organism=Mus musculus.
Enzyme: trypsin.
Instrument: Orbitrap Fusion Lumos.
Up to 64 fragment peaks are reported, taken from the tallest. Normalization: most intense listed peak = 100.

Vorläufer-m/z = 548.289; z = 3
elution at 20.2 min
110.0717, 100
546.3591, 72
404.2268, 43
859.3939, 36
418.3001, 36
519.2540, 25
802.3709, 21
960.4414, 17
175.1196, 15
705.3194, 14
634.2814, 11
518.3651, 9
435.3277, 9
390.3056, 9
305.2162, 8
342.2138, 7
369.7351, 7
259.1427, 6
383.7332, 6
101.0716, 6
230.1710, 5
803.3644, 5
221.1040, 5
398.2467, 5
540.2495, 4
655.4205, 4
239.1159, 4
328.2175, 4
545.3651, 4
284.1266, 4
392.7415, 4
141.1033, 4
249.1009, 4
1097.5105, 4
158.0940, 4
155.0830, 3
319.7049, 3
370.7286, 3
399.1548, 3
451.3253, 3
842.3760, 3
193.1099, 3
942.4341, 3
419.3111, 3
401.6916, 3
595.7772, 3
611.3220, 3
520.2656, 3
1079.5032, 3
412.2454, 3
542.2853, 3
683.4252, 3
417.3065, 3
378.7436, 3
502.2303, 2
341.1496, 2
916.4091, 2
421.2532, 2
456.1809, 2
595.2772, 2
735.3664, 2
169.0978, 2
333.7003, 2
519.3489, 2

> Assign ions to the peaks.
y1 +R 175.12 | y4 +GAT 404.23 | y5 +D 519.25 | y6 +D 634.28 | y7 +A 705.32 | y8 +P 802.37 | y8++ 401.69 | y9 +G 859.39 | y10 +T 960.44 | y11 +H 1097.51 | b1 +[TMTpro]-L 418.30 | b2 +Q 546.36 | b3 +H 683.43 | b3++ 342.21 | b4++ +T 392.74 | y1-NH3 158.09 | y2-NH3 259.14 | y5-NH3 502.23 | y10-H2O 942.43 | y11-H2O++ 540.25 | b3-NH3++ 333.70 | b4-H2O++ 383.73 | b5-H2O++ 412.25 | a1 390.31 | a2 518.37 | a3 655.42 | precursor-H2O+++ 542.29 | internal PA-CO 141.10 | internal GP 155.08 | internal PA 169.10 | internal HT-H2O 221.10 | internal HT 239.12 | internal PAD 284.13 | internal GPAD 341.15 | internal PADD 399.15 | Imm-Q 101.07 | Imm-H 110.07 | intact tag 305.22

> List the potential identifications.
[TMTpro]-LQHTGPADDGATR
Assignment confidence: high, 99%

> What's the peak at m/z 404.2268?
m/z 404.2268 is labelled y4, which refers to the last 4 residues (GATR), charge 1+.

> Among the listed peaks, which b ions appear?
b1, b2, b3 and b4.

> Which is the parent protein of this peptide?
Plakophilin-4 (Pkp4, Q68FH0), residues 496 to 508.